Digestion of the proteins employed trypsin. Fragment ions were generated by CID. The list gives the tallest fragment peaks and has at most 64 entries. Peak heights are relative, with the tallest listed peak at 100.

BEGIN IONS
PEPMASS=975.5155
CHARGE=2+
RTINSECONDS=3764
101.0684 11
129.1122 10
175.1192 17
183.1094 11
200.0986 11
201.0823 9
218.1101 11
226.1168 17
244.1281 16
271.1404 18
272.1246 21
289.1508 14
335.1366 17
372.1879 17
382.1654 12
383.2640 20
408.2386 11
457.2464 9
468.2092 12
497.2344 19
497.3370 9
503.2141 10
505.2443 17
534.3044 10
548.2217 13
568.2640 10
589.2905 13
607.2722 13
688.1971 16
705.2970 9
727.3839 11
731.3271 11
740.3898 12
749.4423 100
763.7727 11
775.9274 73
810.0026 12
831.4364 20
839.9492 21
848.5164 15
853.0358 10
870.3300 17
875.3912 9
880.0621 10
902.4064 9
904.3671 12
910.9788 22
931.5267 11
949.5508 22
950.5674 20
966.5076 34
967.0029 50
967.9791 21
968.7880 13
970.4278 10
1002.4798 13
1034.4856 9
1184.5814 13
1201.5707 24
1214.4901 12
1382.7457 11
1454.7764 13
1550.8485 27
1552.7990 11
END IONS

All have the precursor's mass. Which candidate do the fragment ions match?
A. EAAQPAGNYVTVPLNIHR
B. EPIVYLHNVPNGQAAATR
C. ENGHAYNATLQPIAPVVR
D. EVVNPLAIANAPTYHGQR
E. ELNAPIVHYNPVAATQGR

Result: A, EAAQPAGNYVTVPLNIHR. b and y ion matches: 14 for A, 3 for B, 2 for C, 2 for D and 3 for E.

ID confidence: confident, 99%
Assignments:
175.12,y1
749.44,y6
848.52,y7
949.55,y8
1382.75,y12
1550.85,y14
775.93,y14(2+)
839.95,y15(2+)
910.98,y17(2+)
272.12,b3
497.23,b5
568.26,b6
902.41,b9
1201.57,b12
408.24,y3-NH3
831.44,y15-NH3(2+)
382.17,b4-H2O
607.27,b7-H2O
1184.58,b12-NH3
244.13,a3
966.51,p-H2O(2+)
967.00,p-NH3(2+)
226.12,int. QP
271.14,int. AAQ
335.14,int. GNY
129.11,immonium R